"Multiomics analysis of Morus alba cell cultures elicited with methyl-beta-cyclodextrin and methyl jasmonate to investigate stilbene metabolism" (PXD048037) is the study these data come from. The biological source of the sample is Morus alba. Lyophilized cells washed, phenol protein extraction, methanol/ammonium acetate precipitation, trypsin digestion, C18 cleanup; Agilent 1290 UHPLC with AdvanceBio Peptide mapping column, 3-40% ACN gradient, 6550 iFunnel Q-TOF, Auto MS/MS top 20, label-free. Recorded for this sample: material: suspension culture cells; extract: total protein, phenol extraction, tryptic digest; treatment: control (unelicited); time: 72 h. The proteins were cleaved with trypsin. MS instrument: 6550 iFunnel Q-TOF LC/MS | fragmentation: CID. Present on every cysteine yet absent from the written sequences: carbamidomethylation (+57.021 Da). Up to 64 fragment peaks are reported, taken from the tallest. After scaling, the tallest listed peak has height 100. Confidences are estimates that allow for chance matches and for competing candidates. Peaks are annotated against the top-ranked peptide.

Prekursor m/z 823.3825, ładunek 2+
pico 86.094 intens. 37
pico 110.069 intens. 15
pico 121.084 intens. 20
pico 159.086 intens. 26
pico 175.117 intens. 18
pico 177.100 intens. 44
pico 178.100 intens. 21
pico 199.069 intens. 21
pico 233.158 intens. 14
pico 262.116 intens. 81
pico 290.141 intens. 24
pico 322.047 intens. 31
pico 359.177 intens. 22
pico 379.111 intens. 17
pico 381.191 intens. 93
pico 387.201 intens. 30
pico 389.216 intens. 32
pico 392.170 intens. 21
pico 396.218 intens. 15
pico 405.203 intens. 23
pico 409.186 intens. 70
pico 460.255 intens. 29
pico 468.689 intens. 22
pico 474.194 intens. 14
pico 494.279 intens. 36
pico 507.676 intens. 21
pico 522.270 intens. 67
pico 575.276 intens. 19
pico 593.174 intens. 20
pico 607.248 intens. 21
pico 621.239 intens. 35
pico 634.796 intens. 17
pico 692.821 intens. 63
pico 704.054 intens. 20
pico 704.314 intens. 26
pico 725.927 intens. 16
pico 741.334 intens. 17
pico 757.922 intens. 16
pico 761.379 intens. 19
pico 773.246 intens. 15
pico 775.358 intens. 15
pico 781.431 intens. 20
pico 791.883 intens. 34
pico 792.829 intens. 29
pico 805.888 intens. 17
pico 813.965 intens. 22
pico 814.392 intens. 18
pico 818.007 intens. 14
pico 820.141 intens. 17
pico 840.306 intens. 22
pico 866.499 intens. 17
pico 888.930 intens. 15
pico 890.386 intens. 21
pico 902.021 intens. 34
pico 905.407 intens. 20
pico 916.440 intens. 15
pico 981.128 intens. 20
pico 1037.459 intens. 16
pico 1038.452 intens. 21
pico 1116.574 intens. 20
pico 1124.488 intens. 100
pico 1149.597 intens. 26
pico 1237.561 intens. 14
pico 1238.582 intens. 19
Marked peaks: 175.12 [y1] | 290.14 [y2] | 389.22 [y3] | 460.26 [y4] | 575.28 [y5] | 704.31 [y6] | 775.36 [y7] | 890.39 [y8] | 1037.46 [y9] | 1124.49 [y10] | 1237.56 [y11] | 692.82 [y12²⁺] | 262.12 [b3] | 409.19 [b4] | 522.27 [b5] | 177.10 [a2] | 381.19 [a4] | 494.28 [a5] | 86.09 [L/I immonium]
Proposed sequence: GFGFISFDAEDAVDR (99%)
Calculated monoisotopic mass: 1644.7420 Da
Precursor mass error: +5.1 ppm
Cleavages seen: 12 of 14
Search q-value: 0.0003
Protein match: Uncharacterized RNA-binding protein (L484_003718, W9S372)
Residues: 152-166
Precursor neutral mass: 1644.750 Da